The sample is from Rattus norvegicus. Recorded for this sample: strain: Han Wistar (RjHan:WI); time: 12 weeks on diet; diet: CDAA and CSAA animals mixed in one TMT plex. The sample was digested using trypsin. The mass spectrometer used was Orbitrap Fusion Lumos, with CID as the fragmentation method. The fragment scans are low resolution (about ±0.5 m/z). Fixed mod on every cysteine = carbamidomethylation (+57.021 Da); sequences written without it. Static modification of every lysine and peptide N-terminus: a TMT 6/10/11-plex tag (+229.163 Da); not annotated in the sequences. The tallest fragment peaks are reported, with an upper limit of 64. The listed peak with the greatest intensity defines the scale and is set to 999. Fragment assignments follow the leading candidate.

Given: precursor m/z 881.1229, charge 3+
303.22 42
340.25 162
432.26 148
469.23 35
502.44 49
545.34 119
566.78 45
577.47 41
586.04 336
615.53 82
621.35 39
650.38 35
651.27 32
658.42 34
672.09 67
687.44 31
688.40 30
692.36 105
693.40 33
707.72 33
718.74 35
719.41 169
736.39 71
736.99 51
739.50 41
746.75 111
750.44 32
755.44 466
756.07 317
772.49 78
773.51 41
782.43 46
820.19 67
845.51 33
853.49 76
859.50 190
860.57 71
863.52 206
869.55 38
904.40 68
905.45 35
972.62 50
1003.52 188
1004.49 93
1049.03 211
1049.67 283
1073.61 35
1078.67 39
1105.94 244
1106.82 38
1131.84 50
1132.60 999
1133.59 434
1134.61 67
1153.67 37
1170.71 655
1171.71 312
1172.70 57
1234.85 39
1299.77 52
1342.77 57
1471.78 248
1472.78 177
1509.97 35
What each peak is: 303.22 is y2, 432.26 is y3, 545.34 is y4, 586.04 is y10 2+, 615.53 is b9 2+, 621.35 is b3, 650.38 is y11 2+, 658.42 is y5, 672.09 is b10 2+, 692.36 is b4, 693.40 is b4 13C, 736.39 is b11 2+, 755.44 is y13 2+, 772.49 is y6, 773.51 is y6 13C, 820.19 is y14 2+, 859.50 is y7, 869.55 is y15 2+, 904.40 is b6, 905.45 is b6 13C, 972.62 is y8, 1003.52 is b7, 1004.49 is b7 13C, 1049.03 is b17 2+, 1073.61 is y9, 1105.94 is b18 2+, 1132.60 is b8, 1133.59 is b8 13C, 1153.67 is y10-NH3, 1170.71 is y10, 1171.71 is y10 13C, 1299.77 is y11, 1342.77 is b10, 1471.78 is b11, 1472.78 is b11 13C, 1509.97 is y13
Interpretation: FEDAPDVEPLEPTLSNIIEQR
Conf.: very strong
Chemical formula: C114[13C]4H186N27[15N]O40 | Calculated monoisotopic mass: 2640.3486 Da | Bonds covered: 16 of 20 | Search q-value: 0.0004 | Protein match: ATPase Get3 (Get3, G3V9T7) | Location: 15-35 | Species: Rattus norvegicus | Observed mass: 2640.347 Da